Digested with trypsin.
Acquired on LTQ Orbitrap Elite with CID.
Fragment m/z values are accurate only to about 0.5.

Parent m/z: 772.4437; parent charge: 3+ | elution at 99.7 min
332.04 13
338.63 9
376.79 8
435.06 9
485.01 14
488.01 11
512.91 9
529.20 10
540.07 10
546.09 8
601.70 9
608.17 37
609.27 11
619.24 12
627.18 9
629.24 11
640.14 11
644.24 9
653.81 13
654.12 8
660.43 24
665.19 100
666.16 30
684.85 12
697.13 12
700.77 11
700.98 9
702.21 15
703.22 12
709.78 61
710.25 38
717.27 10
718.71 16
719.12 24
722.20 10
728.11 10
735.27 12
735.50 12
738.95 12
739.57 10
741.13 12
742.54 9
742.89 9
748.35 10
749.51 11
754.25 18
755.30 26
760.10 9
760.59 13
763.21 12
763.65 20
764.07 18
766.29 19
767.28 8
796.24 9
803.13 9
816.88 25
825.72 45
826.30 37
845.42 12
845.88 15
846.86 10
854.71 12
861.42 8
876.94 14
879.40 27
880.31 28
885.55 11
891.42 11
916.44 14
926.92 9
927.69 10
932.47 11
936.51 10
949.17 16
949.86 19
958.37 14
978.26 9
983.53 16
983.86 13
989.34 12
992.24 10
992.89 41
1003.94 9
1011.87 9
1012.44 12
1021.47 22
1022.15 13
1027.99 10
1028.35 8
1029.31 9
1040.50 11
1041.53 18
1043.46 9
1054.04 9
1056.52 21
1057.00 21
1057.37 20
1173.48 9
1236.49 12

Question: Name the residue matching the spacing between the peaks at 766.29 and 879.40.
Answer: The match is leucine or isoleucine (L/I): gap 113.11, residue mass 113.08.

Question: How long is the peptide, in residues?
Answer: 23 residues.

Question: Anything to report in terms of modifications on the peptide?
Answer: No modification to report.

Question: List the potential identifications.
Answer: TDAISTLKPIPVTVLTGYLGAGK (0.99)

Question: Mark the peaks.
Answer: 332.04 y_4; 608.17 y_6; 665.19 y_7; 766.29 y_8; 879.40 y_9; 978.26 y_10; 488.01 b_5; 702.21 b_7; 1040.50 b_10; 1236.49 b_12; 825.72 b_16 2+; 992.89 b_19 2+; 1056.52 b_21 2+; 709.78 b_14-H2O 2+; 609.27 y_6 iso1; 666.16 y_7 iso1; 767.28 y_8 iso1

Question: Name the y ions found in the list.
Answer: y4, y6, y7, y8, y9 and y10.

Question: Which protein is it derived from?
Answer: CobW/HypB/UreG, nucleotide-binding domain family protein (DLJ82_2366, A0A2Z4YH96, Rhizobium leguminosarum), residues 2 to 24; the same sequence is also encoded elsewhere (other genes: 8).

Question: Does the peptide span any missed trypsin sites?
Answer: Missed cleavages: none.